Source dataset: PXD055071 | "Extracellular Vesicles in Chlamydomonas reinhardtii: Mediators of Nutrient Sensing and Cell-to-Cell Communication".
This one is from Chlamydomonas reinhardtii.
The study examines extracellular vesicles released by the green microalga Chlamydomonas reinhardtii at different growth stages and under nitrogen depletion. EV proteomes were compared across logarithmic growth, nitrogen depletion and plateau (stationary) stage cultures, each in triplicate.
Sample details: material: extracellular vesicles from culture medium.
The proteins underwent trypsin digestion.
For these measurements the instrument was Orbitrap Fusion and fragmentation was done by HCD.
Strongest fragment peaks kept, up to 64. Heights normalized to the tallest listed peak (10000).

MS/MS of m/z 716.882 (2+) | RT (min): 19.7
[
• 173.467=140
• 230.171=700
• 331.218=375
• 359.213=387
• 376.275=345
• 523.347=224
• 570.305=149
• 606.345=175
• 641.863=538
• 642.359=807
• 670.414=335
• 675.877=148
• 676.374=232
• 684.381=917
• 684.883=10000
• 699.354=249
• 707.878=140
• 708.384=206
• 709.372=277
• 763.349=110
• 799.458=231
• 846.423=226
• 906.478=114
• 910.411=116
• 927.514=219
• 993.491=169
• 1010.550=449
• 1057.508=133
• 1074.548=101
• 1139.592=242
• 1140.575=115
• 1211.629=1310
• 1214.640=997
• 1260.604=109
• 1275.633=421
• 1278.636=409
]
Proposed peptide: (+229.16)-EM(+15.99)QEFFK(+229.16)
P(correct): 0.90
Modifications: a TMT 6/10/11-plex tag on the N-terminus, oxidation on M2 and a TMT 6/10/11-plex tag on K7 | Elemental formula: C60[13C]8H103N11[15N]2O18S | Theoretical neutral mass: 1431.7474 Da | Share of listed intensity explained: 68% | Bonds covered: 6 of 6 | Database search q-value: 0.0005 | Source protein: Uncharacterized protein (CHLRE_13g588550v5, A8HUY7) | Organism: Chlamydomonas reinhardtii | Precursor neutral mass: 1431.749 Da | Order not shown by the fragments: none
Peak identities:
[
• 173.467=140 unassigned
• 230.171=700 cleaved tag
• 331.218=375 a1
• 359.213=387 b1
• 376.275=345 y1
• 523.347=224 y2
• 570.305=149 b3-CH4SO
• 606.345=175 unassigned
• 641.863=538 unassigned
• 642.359=807 unassigned
• 670.414=335 y3
• 675.877=148 unassigned
• 676.374=232 unassigned
• 684.381=917 unassigned
• 684.883=10000 prec-CH4SO++
• 699.354=249 b4-CH4SO
• 707.878=140 prec-H2O++
• 708.384=206 prec-H2O++ 13C
• 709.372=277 unassigned
• 763.349=110 b4
• 799.458=231 y4
• 846.423=226 b5-CH4SO
• 906.478=114 unassigned
• 910.411=116 b5
• 927.514=219 y5
• 993.491=169 b6-CH4SO
• 1010.550=449 y6-CH4SO
• 1057.508=133 unassigned
• 1074.548=101 y6
• 1139.592=242 unassigned
• 1140.575=115 unassigned
• 1211.629=1310 unassigned
• 1214.640=997 unassigned
• 1260.604=109 unassigned
• 1275.633=421 unassigned
• 1278.636=409 unassigned
]